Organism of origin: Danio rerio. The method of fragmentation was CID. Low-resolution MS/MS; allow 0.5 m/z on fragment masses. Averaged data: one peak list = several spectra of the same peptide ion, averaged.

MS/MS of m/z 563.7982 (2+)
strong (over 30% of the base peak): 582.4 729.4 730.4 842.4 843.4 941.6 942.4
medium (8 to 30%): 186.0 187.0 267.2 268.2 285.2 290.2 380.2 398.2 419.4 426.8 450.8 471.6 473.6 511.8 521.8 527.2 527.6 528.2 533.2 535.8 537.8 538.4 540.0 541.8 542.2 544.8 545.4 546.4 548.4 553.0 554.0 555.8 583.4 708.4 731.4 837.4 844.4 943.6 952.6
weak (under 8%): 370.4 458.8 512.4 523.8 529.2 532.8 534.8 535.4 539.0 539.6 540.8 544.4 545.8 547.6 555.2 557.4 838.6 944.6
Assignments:
290.2 → y2
582.4 → y4
729.4 → y5
842.4 → y6
941.6 → y7
535.4 → y8^2+
186.0 → b2
285.2 → b3
398.2 → b4
545.4 → b5
708.4 → b6
837.4 → b7
952.6 → b8
267.2 → b3-18
380.2 → b4-18
370.4 → a4
419.4 → y3 or b7^2+
583.4 → y4 isotope
730.4 → y5 isotope
838.6 → b7 isotope
843.4 → y6 isotope
942.4 → y7 isotope
Peptide: GKVIFYEDR
Confidence: 99%
Mods: none | Matched intensity: 58% | Stretches of unproven order: none